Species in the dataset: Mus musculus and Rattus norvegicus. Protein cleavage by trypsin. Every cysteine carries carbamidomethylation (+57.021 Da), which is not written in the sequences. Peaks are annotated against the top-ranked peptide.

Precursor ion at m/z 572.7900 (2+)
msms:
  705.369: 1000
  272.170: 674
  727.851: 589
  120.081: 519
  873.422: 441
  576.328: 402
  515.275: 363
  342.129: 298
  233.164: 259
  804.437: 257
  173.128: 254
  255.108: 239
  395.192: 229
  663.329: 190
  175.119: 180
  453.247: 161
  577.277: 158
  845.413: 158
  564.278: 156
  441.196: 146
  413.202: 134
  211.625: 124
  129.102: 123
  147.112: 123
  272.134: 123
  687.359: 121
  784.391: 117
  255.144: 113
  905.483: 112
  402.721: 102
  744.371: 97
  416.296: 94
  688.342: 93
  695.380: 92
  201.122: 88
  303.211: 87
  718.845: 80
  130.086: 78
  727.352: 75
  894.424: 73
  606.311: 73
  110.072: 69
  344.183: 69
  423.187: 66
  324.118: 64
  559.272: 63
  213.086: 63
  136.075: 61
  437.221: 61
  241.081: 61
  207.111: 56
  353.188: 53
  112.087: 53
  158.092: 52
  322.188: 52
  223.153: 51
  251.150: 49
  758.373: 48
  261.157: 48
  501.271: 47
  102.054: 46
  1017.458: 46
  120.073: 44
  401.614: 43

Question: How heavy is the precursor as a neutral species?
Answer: (m/z − 1.00728) × 2 = 1143.565 Da.

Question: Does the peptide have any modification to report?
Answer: No, none to report.

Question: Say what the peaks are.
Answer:
102.054 imm(E)
112.087 imm(R-NH3)
120.081 imm(F)
158.092 y1-NH3
175.119 y1
255.108 b2-NH3
255.144 y2-NH3
272.134 b2
272.170 y2
515.275 y8++
564.278 prec-NH3++
727.352 b6-NH3
744.371 b6
758.373 y6-H2O
845.413 a7
873.422 b7

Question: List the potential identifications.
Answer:
1. DRPFVEEPR 0.99

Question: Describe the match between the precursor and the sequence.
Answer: Against the calculated m/z of 572.7909, the error is -1.6 ppm.

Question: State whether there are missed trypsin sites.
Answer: Count: 0.